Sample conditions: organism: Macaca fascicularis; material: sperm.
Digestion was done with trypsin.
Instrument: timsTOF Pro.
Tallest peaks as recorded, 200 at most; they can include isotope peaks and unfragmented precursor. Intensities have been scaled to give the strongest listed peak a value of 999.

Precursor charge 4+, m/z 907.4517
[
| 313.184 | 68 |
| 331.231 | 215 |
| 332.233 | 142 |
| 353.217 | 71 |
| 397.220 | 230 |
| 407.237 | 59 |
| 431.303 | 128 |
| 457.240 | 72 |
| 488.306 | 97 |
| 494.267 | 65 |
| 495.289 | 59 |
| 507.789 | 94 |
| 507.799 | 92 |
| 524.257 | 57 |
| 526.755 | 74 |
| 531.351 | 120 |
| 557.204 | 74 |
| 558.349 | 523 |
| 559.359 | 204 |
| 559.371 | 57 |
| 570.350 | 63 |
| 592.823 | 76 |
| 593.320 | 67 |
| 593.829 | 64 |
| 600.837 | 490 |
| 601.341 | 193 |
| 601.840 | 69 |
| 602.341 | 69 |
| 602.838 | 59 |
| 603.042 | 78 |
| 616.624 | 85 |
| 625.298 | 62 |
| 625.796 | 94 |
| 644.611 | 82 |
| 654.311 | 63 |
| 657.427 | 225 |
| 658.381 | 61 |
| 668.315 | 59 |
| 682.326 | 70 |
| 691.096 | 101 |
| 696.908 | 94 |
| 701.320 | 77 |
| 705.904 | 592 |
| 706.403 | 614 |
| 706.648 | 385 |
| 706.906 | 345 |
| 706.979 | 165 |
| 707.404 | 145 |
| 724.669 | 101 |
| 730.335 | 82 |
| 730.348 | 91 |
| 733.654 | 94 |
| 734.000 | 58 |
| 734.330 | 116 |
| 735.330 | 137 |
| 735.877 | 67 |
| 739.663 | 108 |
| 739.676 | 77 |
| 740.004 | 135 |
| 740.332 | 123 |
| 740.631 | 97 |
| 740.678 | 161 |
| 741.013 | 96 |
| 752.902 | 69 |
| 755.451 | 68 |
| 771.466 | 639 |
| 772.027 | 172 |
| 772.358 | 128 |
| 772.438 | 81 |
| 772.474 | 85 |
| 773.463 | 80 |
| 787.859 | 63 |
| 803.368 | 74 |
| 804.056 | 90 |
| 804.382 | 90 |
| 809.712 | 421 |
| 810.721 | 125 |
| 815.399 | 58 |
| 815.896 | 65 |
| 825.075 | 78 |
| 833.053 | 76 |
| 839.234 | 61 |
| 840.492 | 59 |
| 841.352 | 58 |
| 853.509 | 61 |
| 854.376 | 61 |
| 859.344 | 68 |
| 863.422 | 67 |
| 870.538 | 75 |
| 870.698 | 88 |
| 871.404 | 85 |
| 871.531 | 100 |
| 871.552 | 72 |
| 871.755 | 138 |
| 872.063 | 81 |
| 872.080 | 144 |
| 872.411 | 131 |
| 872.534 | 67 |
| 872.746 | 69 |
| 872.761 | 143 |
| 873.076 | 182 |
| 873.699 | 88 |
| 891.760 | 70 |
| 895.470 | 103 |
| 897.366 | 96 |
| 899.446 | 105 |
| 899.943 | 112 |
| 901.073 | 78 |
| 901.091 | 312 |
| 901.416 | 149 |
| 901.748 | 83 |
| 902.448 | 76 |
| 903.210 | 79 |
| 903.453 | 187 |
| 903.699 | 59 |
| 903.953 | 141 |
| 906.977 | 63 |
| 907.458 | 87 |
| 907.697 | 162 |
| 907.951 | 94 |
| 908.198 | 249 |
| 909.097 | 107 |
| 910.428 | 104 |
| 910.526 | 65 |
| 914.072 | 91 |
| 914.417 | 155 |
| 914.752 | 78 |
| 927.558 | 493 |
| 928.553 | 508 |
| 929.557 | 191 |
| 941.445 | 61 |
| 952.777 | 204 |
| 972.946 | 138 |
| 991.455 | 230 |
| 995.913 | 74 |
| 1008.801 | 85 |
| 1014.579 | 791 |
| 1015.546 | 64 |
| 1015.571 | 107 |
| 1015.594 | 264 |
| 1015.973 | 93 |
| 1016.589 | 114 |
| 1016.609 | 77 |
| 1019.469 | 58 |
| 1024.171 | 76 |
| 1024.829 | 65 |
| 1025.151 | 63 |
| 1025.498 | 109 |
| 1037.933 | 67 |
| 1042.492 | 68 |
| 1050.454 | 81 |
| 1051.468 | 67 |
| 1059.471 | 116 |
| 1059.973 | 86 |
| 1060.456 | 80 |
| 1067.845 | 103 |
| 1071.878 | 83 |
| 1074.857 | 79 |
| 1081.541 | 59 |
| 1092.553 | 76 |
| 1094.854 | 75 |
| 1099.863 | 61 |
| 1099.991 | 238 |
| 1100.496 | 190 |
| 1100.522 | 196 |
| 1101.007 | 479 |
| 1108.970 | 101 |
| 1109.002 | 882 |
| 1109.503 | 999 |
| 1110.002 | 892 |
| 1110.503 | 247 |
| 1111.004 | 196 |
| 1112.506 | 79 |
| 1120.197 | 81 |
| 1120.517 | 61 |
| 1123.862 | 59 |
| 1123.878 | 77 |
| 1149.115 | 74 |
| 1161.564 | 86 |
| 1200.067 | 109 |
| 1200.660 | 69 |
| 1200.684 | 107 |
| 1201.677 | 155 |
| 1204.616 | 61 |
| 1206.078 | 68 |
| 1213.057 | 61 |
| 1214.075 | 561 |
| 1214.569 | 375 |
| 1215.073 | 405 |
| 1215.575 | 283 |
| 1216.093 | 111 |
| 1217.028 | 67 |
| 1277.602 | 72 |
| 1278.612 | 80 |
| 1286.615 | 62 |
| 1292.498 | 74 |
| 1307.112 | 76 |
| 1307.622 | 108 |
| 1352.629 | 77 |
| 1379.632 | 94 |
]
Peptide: LGVHSTSC[Carbamidomethyl]HGWIIGEHGDSSVPLWSGVNVAGVALK 90%
Modified residues: carbamidomethylation on C8
Chemical formula: C161H248N46O48S
Precursor error: -8.9 ppm
Explained intensity: 55%
Cleavages seen: 15 of 34
Fragment assignments: 331.231 y(3), 558.349 y(6), 657.427 y(7), 771.466 y(8), 870.538 y(9), 927.558 y(10), 1014.579 y(11), 507.799 y(11)^2, 1200.684 y(12), 600.837 y(12)^2, 705.904 y(14)^2, 755.451 y(15)^2, 407.237 b(4), 494.267 b(5), 668.315 b(12)^2, 1015.973 b(19)^2, 1059.471 b(20)^2, 706.648 b(20)^3, 1109.002 b(21)^2, 739.676 b(21)^3, 772.027 b(22)^3, 1214.075 b(23)^2, 809.712 b(23)^3, 1307.112 b(24)^2, 871.755 b(24)^3, 952.777 b(27)^3, 853.509 y(9)-17, 910.526 y(10)-17, 696.908 y(14)-18^2, 1081.541 y(22)-17^2, 1050.454 b(20)-18^2, 1099.991 b(21)-18^2, 903.210 precursor-17^4, 907.458 precursor^4, 313.184 int VNV, 397.220 int PLW, 601.341 y(12)^2 13C, 601.840 y(12)^2 13C2, 602.341 y(12)^2 13C3, 706.403 y(14)^2 13C, 706.906 y(14)^2 13C2, 706.979 b(20)^3 13C, 707.404 y(14)^2 13C3, 740.004 b(21)^3 13C, 740.332 b(21)^3 13C2, 772.358 b(22)^3 13C, 903.453 precursor-17^4 13C, 903.699 precursor-17^4 13C2, 903.953 precursor-17^4 13C3, 928.553 y(10) 13C, 929.557 y(10) 13C2, 1059.973 b(20)^2 13C, 1100.496 b(21)-18^2 13C, 1101.007 b(21)-18^2 13C2, 1109.503 b(21)^2 13C, 1110.002 b(21)^2 13C2, 1110.503 b(21)^2 13C3, 1201.677 y(12) 13C, 1214.569 b(23)^2 13C, 1215.073 b(23)^2 13C2, 1215.575 b(23)^2 13C3, 1307.622 b(24)^2 13C